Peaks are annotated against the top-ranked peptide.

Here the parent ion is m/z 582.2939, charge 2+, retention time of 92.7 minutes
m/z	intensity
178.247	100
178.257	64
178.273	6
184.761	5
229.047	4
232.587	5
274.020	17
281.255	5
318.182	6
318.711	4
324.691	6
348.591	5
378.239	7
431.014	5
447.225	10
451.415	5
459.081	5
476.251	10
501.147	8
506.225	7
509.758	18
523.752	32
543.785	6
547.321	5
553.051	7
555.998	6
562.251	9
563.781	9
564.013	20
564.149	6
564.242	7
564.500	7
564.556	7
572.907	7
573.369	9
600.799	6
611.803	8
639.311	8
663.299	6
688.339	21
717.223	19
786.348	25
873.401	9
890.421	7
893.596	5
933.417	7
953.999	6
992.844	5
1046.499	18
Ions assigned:
- 786.348: b6
- 688.339: y5
- 1046.499: b8
- 476.251: b4
- 639.311: b5
- 378.239: y3
- 933.417: b7
Putative peptide: SLFQYM(+15.99)FLV
Estimated confidence: confident
Mods: oxidation on M6; Elemental formula: C57H82N10O14S; Calculated monoisotopic mass: 1162.5733 Da; Share of listed intensity explained: 16%; Bond coverage: 5 of 8; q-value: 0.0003; Protein match: Dermatan-sulfate epimerase (DSE, Q9UL01); Residues: 268-276; Measured neutral mass: 1162.573 Da

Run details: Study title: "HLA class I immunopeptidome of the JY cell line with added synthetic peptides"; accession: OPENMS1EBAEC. The biological source of the sample is Homo sapiens. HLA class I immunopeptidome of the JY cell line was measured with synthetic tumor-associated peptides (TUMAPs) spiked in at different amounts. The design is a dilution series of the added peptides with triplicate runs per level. Conditions of this sample: strain: JY cell line. No protease step here; the peptides were measured undigested. Fragmentation: CID.